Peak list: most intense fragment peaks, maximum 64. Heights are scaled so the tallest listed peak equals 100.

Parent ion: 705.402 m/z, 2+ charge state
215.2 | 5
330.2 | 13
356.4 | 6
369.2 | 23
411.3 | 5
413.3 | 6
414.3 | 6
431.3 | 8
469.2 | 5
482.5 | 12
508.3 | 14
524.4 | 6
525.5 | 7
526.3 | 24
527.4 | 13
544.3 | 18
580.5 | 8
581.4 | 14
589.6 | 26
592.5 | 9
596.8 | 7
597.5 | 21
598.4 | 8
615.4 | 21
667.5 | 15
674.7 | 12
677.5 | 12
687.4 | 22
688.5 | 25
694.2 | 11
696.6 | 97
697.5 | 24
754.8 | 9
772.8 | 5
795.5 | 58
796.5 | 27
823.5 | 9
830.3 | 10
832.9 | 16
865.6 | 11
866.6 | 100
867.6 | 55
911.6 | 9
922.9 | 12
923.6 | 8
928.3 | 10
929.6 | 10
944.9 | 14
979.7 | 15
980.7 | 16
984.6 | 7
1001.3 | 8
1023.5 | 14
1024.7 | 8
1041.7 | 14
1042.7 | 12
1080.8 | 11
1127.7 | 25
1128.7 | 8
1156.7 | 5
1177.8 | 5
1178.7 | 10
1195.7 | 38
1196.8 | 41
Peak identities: y3 = 369.2, y5 = 581.4, y7 = 795.5, y8 = 866.6, y9 = 979.7, y10 = 1080.8, y11 = 1195.7, b2 = 215.2, b3 = 330.2, b4 = 431.3, b5 = 544.3, b6 = 615.4, b10 = 1041.7, b11 = 1156.7, y11-H2O = 1177.8, y11-NH3 = 1178.7, b4-H2O = 413.3, b5-H2O = 526.3, b6-H2O = 597.5, y7 iso1 = 796.5, y8 iso1 = 867.6
Peptide: TIDTLAVDVLDVK[+8.0142]
Conf.: 99%
Next best: nothing close
Mods: a heavy SILAC label on K13
Monoisotopic mass: 1408.7905 Da
Share of listed intensity explained: 45%
Bonds covered: 8 of 12
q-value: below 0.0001
Protein match: Peptidase M20 domain-containing protein 2 (NWMN_2037, A0A0H3KI11)
Taxon: Staphylococcus aureus
Measured neutral mass: 1408.789 Da
Residues the ladder does not order: T1-I2, V7-D8, V9-L10, V12-K13

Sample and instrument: The sample was sourced from Staphylococcus aureus subsp. aureus str. Newman. Recorded for this sample: strain: Newman; material: cells; medium: chemically defined medium without methionine; treatment: methionine addition after methionine deprivation; dose: 10 mM methionine. The sample was digested using trypsin. Fragments were measured at unit resolution, so match them within 0.5 m/z.